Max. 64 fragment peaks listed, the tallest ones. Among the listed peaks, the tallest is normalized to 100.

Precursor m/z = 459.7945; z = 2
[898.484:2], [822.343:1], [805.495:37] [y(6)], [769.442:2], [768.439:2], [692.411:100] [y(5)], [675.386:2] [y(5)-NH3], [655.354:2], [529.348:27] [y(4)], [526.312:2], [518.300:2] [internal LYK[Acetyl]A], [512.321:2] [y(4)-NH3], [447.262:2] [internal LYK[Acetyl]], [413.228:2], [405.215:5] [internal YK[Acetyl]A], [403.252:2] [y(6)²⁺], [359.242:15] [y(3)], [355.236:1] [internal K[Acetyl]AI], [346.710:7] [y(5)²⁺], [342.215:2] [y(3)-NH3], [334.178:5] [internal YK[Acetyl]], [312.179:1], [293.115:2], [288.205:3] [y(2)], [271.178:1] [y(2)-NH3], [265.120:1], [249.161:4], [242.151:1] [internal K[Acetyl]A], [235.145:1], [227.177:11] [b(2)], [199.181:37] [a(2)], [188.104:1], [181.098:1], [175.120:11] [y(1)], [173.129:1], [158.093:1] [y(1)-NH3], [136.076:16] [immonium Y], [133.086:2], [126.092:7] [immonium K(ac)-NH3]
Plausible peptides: {"ILYK[Acetyl]AIR": 0.99}
Modified residues: acetylation on K4
Molecular formula: C44H75N11O10
Mass error: +5.0 ppm
Intensity explained: 92%
From protein: Large ribosomal subunit protein uL13B (RPL16B, P26785)
Residues: 78-84
Observed mass: 917.574 Da
Residues whose order the peaks leave open: none

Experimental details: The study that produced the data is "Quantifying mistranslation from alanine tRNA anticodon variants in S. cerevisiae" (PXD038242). The sample comes from Saccharomyces cerevisiae. The digestion used trypsin. Fragmentation by HCD; spectra measured on Orbitrap Eclipse.